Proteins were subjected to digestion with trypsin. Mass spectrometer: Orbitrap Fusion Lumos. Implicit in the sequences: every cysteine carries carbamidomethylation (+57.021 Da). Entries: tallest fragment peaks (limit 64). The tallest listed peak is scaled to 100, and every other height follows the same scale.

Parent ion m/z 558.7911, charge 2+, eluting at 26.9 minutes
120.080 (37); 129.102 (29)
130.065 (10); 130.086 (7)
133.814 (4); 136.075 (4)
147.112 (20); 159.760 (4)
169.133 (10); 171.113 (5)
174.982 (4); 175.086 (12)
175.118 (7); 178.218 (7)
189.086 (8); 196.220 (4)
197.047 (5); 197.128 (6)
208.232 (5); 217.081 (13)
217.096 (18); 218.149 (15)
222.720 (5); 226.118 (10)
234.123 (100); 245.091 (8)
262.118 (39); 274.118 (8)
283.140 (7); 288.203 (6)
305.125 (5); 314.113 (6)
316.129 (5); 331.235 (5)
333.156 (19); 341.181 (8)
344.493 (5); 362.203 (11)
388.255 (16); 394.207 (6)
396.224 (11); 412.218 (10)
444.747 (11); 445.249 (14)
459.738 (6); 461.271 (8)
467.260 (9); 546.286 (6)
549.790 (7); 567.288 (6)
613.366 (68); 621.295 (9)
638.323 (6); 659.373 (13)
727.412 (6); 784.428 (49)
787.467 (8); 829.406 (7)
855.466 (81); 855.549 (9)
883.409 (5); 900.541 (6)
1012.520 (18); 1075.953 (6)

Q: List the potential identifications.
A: NFAGNPQGLAK
How sure: 0.99

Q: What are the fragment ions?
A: y1 = 147.112, y2 = 218.149, y3 = 331.235, y4 = 388.255, y6 = 613.366, y7 = 727.412, y8 = 784.428, y9 = 855.466, b2 = 262.118, b3 = 333.156, y1-H2O = 129.102, y1-NH3 = 130.086, b2-NH3 = 245.091, b3-NH3 = 316.129, a2 = 234.123, p-H2O^2 = 549.790, int(GL) = 171.113, int(PQ) = 226.118, int(PQG) = 283.140, int(PQGL) = 396.224, int(PQGLA) = 467.260, immonium F = 120.080

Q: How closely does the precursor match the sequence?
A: The error is -4.2 ppm, given a calculated m/z of 558.7935.

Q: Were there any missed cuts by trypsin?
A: No missed sites.

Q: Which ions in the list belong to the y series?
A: y1, y2, y3, y4, y6, y7, y8 and y9.